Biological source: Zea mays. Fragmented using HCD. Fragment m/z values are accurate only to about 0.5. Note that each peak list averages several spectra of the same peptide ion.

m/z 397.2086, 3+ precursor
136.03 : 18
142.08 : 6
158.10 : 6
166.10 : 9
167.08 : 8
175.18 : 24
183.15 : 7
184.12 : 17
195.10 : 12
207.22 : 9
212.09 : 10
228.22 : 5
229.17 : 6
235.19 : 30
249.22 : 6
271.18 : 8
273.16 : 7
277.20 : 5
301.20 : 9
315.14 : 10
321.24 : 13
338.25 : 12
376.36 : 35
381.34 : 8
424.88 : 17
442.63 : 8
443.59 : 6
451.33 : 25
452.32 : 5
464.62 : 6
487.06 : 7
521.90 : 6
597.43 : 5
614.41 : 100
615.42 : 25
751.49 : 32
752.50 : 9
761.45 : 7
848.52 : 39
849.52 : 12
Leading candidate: INNPHYLYR, confident
Molecular formula: C55H80N16O14
Monoisotopic mass: 1188.6040 Da
Matched intensity: 65%
Peak labels: 136.03 imm Y, 158.10 y1-NH3+, 175.18 y1+, 228.22 b2+, 321.24 y2-NH3+, 338.25 y2+, 376.36 y5++, 424.88 y6++, 451.33 y3+, 452.32 y3+ isotope, 597.43 y4-NH3+, 614.41 y4+, 615.42 y4+ isotope, 751.49 y5+, 752.50 y5+ isotope, 848.52 y6+, 849.52 y6+ isotope